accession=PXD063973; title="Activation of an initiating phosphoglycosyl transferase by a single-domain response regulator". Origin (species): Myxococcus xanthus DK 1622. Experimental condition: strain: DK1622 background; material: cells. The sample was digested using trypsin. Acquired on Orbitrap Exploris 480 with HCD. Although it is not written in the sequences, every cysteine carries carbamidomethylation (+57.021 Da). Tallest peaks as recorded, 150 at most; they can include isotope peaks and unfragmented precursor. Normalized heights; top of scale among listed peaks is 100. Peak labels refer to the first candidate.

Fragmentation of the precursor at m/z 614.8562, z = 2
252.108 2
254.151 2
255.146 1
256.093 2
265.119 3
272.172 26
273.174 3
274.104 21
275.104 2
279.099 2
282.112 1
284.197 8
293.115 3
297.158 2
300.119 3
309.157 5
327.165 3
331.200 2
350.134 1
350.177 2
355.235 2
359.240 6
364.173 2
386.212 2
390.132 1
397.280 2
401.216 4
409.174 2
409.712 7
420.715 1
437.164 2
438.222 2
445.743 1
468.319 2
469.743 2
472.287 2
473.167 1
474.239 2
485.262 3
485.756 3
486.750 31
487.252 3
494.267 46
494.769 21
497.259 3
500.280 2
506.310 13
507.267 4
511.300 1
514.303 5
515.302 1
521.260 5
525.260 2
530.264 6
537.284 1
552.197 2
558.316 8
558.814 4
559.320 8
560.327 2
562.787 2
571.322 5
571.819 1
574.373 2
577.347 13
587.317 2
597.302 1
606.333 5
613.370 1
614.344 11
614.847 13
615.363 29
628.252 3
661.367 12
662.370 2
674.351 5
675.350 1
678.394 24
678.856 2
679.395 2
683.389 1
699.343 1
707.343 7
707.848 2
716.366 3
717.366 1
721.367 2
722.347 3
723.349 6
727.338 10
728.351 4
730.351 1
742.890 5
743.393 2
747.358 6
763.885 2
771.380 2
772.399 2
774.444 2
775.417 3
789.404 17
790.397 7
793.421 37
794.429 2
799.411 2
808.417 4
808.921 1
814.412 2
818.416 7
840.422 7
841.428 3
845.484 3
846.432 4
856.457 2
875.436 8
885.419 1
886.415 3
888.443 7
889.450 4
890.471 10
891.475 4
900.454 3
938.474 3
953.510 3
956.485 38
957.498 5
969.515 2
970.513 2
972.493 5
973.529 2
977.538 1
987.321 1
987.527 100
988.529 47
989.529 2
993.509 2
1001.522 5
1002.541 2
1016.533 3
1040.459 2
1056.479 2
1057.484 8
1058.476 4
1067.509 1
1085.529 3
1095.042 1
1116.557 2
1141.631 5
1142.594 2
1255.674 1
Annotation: 272.172 y2; 401.216 y3; 514.303 y4; 661.367 y5; 890.471 y7; 445.743 y7++; 987.527 y8; 494.267 y8++; 558.316 y9++; 255.146 y2-NH3; 772.399 y6-NH3; 386.212 y6-H2O++; 969.515 y8-H2O; 485.262 y8-H2O++; 485.756 y8-NH3++; 309.157 int PTQ-H2O; 327.165 int PTQ; 474.239 int PTQF; 587.317 int PTQFL; 716.366 int PTQFLE; 273.174 y2 13C; 494.769 y8++ 13C; 515.302 y4 13C; 558.814 y9++ 13C; 662.370 y5 13C; 717.366 int PTQFLE 13C; 891.475 y7 13C; 988.529 y8 13C; 989.529 y8 13C2
ID: LKPTQFLEPR
Confidence: 0.99
Alternative assignments: n/a
Chemical formula: C57H93N15O15
Intensity explained: 36%
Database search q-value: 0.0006
Protein: Pyruvate carboxylase (pyc, Q1D5L2)
Protein positions: 495-504
Organism: Myxococcus xanthus
Precursor neutral mass: 1227.698 Da
Probably co-isolated: STHSTNVLLVDDSPTVR (3+), giving 472.287 y4; 559.320 y5; 674.351 y6; 727.338 b7; 840.422 b8; 888.443 y8; 953.510 b9; 1001.522 y9